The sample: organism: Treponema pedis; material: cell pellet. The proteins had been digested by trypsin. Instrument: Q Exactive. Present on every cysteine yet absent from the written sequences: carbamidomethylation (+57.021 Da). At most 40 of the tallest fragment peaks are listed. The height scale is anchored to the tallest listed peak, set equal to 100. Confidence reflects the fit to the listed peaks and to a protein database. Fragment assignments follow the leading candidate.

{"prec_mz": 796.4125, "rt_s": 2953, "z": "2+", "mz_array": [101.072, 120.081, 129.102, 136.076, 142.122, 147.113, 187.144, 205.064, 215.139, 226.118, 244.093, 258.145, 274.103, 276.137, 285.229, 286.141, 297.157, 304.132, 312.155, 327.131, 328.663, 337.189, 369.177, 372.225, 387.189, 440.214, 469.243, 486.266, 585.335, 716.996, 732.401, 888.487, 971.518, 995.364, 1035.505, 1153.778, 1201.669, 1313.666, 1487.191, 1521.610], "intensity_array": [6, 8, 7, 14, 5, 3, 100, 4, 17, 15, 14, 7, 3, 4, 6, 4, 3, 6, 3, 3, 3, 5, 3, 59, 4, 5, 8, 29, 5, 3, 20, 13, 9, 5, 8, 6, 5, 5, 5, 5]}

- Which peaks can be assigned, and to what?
  a2	187.14
y3	372.23
y4	486.27
y6	732.40
b2	215.14
int PQ	226.12
int GDA	244.09
y8	888.49
y4-NH3	469.24
Imm-F	120.08
y1-H2O	129.10
y2-NH3	258.15
int VM(ox)G	304.13
Imm-Q	101.07
y5	585.34
b5-H2O	440.21
int IGD	286.14
b4	387.19
int M(ox)G	205.06
y1	147.11
b4-H2O	369.18

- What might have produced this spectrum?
  TIGDAVM(ox)GVFVNPQK
Chance of being right: 99%